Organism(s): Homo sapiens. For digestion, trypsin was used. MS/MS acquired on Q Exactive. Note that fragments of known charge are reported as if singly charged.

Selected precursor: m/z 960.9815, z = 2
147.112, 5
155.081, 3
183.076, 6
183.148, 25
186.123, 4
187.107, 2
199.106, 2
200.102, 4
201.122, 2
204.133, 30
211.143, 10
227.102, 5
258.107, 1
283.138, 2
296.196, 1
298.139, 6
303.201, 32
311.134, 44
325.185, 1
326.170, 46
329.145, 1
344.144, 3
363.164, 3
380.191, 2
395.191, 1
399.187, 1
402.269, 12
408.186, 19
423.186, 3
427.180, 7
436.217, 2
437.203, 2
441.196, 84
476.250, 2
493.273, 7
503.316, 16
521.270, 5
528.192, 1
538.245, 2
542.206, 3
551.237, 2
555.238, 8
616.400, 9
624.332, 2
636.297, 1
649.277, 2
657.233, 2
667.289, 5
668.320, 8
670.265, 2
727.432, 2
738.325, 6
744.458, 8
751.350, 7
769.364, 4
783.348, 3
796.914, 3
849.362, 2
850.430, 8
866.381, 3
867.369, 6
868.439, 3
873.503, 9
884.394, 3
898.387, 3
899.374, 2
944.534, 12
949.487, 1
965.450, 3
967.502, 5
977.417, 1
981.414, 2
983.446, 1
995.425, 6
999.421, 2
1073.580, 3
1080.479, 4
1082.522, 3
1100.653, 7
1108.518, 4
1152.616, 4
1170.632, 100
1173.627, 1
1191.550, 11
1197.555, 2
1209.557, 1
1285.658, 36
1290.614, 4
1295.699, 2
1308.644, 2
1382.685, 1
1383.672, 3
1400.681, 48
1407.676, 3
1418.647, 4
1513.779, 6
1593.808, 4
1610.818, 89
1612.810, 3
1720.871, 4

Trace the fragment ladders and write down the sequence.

With a charge of 2+, the precursor at m/z 960.9815 amounts to 1919.948 Da as a neutral molecule.

y ladder, starting at 19.018 for water plus a proton, read from the C-terminus:
y1 147.112: +128.094 = K
y2 204.133: +57.021 = G
y3 303.201: +99.068 = V
y4 402.269: +99.068 = V
y5 503.316: +101.047 = T
y6 616.400: +113.084 = L/I
y7 744.458: +128.058 = Q
y8 873.503: +129.045 = E
y9 944.534: +71.031 = A
y10 1073.580: +129.046 = E
y11 1170.632: +97.052 = P
y12 1285.658: +115.026 = D
y13 1400.681: +115.023 = D
y14 1513.779: +113.098 = L/I
y15 1610.818: +97.039 = P
Last y -> MH+ (whole peptide): 310.14 = possibly F + Y

Here is the b series, read from the N-terminus and starting from a proton (1.007):
b(n) 183.076: +182.069 = a gap that this step does not resolve
b(n) 311.134: +128.058 = Q
b(n) 408.186: +97.052 = P
b(n) 521.270: +113.084 = L/I
b(n) 636.297: +115.027 = D
b(n) 977.417: +341.120 = a gap that this step does not resolve
b(n) 1418.647: +441.230 = a gap that this step does not resolve

From these steps alone: <182.069>QPLDDPEAEQLTVVGK. L stands for leucine or isoleucine, which have the same mass.

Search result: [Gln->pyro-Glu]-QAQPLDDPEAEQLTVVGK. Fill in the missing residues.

[Gln->pyro-Glu]-QA weighs 182.069, for the gap of 182.069.
Its calculated mass is 1919.948 Da, and the precursor gives 1919.948.

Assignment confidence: 99%
Marked peaks: 1170.632 (y11), 1610.818 (y15), 441.196 (internal PLDD), 1400.681 (y13), 326.170 (internal PLD), 311.134 (b3), 1285.658 (y12), 303.201 (y3), 204.133 (y2), 183.148 (internal PL-CO), 408.186 (b4), 503.316 (y5), 944.534 (y9), 402.269 (y4), 211.143 (internal PL), 873.503 (y8), 616.400 (y6), 744.458 (y7), 555.238 (internal PEAEQ), 668.320 (internal PEAEQL), 427.180 (internal PEAE), 493.273 (a5), 1513.779 (y14), 183.076 (b2), 298.139 (internal PEA), 521.270 (b5), 667.289 (internal PLDDPE), 227.102 (internal PE), 147.112 (y1), 1418.647 (b13), 200.102 (internal AQ), 186.123 (y2-H2O), 1152.616 (y11-H2O), 1720.871 (y16-H2O), 1073.580 (y10), 796.914 (y15-H2O 2+), 155.081 (a2), 344.144 (internal LDD), 283.138 (a3), 380.191 (a4), 187.107 (y2-NH3), 538.245 (internal PLDDP), 201.122 (internal TV), 199.106 (internal PE-CO), 727.432 (y7-NH3), 329.145 (internal AEQ), 977.417 (b9), 636.297 (b6), 1382.685 (y13-H2O), 258.107 (internal EQ)